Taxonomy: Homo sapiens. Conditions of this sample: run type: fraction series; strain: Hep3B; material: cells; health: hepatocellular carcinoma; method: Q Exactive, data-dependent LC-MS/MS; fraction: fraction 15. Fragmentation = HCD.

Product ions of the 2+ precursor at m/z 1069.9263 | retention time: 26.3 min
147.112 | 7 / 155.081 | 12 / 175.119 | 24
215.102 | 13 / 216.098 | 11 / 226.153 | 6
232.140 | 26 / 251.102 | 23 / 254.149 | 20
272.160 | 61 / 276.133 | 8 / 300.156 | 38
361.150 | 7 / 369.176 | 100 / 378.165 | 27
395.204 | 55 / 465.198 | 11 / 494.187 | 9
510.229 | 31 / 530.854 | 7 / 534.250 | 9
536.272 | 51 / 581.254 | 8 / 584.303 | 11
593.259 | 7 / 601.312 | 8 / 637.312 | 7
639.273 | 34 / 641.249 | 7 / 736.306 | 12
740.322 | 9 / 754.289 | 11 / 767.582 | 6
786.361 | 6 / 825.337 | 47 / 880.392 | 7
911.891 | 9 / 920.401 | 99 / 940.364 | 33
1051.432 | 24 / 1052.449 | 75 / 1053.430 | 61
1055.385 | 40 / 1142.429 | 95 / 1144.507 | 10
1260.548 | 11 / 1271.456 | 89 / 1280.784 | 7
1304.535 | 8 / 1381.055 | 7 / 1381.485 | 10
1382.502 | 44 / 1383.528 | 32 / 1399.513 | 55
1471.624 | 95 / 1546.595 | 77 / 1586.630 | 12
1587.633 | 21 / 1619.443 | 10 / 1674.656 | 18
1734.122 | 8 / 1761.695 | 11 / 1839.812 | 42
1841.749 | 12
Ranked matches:
1. VDYSQFQESDDADEDYGR [99%]
Molecular formula: C89H123N23O39; Cleavages seen: 16 of 17; Taxon: Homo sapiens; Neutral mass: 2137.838 Da; Residues whose order the peaks leave open: V1-D2
Peak annotations: {"y10": 1142.429, "y11": 1271.456, "y13": 1546.595, "y3": 395.204, "y12": 1399.513, "y7": 825.337, "y12-NH3": 1382.502, "y9": 1055.385, "y5": 639.273, "y8": 940.364, "y4": 510.229, "b3": 378.165, "y2": 232.140, "y1": 175.119, "YS internal": 251.102, "y14": 1674.656, "b2": 215.102, "SQ internal": 216.098, "y6": 754.289, "y15": 1761.695, "b4": 465.198, "DYSQ internal": 494.187, "b6": 740.322, "QF internal": 276.133, "b5": 593.259}